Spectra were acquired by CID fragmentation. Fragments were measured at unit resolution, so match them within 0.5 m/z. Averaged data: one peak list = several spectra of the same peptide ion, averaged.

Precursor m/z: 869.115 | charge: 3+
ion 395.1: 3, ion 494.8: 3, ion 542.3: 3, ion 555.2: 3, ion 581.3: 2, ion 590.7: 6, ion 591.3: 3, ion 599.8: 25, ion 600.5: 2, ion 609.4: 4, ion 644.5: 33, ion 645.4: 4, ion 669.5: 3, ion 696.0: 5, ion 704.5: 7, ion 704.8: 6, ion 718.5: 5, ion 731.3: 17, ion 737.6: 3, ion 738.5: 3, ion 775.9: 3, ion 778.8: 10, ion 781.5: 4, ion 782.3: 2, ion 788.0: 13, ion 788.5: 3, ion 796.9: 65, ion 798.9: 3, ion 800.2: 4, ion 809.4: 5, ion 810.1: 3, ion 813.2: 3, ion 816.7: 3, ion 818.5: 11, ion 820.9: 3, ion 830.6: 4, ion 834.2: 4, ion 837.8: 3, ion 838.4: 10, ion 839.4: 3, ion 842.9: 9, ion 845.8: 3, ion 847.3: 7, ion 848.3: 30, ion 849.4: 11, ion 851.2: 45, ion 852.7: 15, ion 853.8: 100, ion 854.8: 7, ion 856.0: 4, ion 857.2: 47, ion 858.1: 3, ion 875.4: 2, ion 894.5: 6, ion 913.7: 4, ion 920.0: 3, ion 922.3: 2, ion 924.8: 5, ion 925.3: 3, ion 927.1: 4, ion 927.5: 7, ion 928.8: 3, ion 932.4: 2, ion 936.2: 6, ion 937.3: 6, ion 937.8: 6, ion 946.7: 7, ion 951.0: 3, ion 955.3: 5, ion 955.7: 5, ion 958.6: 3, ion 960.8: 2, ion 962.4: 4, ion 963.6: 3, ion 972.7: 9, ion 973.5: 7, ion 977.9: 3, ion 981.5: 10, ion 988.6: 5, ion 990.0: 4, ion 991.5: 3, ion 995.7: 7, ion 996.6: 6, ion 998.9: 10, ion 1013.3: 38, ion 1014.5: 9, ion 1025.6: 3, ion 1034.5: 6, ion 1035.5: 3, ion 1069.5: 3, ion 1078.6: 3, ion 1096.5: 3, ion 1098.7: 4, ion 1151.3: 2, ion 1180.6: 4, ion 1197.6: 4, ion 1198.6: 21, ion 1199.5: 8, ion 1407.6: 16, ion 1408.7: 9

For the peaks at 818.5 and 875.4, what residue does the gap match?
The separation is 56.9, consistent with glycine (G) at residue mass 57.0.

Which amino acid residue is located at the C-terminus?
Arginine, symbol R.

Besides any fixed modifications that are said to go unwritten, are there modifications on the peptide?
Modifications to report: none.

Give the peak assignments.
599.8 = y_11(2+); 609.4 = b_5; 644.5 = y_5; 645.4 = y_5 isotope; 731.3 = y_6; 788.0 = y_15-H2O(2+); 796.9 = y_15(2+); 818.5 = y_7; 838.4 = a_8; 848.3 = b_8-H2O; 857.2 = b_16-H2O(2+); 875.4 = y_8; 972.7 = b_19-H2O(2+); 981.5 = b_19(2+); 998.9 = y_19(2+); 1013.3 = b_9; 1197.6 = b_11; 1198.6 = y_11; 1199.5 = y_11 isotope; 1407.6 = b_13

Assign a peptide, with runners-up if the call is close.
FVYQASGLFPSPIPLLGSSPENER [99%]

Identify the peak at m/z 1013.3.
That's b_9 at m/z 1013.3, in other words the first 9 residues (FVYQASGLF), charge 1+.

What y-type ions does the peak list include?
y5, y6, y7, y8, y11, y15 and y19.

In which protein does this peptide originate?
Probable ubiquitin fusion degradation protein C12B10.01c (SPAC12B10.01c, Q10435), residues 1346 to 1369.